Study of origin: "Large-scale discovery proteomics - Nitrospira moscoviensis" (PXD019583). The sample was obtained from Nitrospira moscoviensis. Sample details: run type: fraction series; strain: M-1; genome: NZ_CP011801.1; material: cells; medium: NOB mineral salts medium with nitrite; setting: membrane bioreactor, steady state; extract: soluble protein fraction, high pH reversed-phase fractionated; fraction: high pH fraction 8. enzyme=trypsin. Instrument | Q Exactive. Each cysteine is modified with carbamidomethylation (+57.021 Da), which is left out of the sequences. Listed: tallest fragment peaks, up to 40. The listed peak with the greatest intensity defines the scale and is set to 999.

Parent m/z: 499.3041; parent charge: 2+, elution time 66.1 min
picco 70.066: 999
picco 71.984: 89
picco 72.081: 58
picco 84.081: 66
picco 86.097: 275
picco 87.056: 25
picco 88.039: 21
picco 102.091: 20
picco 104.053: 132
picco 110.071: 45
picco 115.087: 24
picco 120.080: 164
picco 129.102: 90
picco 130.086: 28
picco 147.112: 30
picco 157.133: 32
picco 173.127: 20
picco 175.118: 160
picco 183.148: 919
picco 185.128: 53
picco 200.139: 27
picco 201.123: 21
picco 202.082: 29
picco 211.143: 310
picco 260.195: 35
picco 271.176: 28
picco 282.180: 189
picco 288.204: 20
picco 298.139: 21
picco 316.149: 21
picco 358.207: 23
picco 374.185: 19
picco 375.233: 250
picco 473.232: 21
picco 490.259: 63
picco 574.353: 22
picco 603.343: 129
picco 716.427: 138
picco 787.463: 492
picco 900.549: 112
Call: PIALLDSLR
Estimated probability: 0.99
Modifications: none | Molecular formula: C45H80N12O13 | Calculated mass: 996.5968 Da | Matched intensity: 83% | Bond coverage: 8 of 8 | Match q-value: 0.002 | Protein: Phosphoribosylformylglycinamidine synthase subunit PurL (purL, A0A0K2G9U4) | Position in protein: 120-128 | Protein's organism: Nitrospira moscoviensis
Marked peaks: 70.066 -> imm. P, 86.097 -> imm. L/I, 88.039 -> imm. D, 157.133 -> internal-IA-CO, 173.127 -> internal-SL-CO, 175.118 -> y1, 183.148 -> a2, 185.128 -> internal-IA, 201.123 -> internal-SL, 211.143 -> b2, 271.176 -> y2-NH3, 282.180 -> b3, 288.204 -> y2, 298.139 -> internal-LDS-H2O, 316.149 -> internal-LDS, 358.207 -> y3-NH3, 375.233 -> y3, 473.232 -> y4-NH3, 490.259 -> y4, 603.343 -> y5, 716.427 -> y6, 787.463 -> y7, 900.549 -> y8